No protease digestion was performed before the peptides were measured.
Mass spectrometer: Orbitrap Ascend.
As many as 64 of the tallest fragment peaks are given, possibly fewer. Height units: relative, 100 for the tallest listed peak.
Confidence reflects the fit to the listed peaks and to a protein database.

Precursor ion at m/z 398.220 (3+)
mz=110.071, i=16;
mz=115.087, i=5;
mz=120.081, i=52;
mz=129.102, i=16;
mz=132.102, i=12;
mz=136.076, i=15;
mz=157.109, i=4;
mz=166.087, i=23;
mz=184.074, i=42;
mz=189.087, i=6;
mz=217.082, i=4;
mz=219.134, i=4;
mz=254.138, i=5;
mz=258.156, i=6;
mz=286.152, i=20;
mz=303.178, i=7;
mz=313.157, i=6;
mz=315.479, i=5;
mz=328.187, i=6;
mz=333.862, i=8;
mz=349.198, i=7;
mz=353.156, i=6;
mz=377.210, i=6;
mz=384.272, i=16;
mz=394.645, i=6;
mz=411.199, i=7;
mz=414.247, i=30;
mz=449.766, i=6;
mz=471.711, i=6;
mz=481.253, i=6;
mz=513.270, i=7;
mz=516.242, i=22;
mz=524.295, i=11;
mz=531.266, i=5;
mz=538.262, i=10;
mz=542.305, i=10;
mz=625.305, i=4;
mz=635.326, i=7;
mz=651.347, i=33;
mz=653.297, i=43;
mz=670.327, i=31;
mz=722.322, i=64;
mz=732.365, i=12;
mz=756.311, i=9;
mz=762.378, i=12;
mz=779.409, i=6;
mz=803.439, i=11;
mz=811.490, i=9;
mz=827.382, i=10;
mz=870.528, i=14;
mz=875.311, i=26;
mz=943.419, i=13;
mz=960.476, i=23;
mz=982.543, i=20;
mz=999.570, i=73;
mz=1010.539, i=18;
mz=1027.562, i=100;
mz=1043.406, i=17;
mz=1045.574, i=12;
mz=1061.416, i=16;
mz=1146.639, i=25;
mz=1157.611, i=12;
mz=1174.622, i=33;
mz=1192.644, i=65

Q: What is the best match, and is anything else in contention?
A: {"REKQLRSEF": 0.99}

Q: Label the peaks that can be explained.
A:
imm. F	120.081
y1	166.087
a2	258.156
b2	286.152
b3	414.247
b7^2+	449.766
b4-H2O	524.295
y4	538.262
b4	542.305
y5	651.347
y6-NH3	762.378
y6	779.409
b6	811.490
a8	999.570
b8-NH3	1010.539
b8	1027.562
precursor	1192.644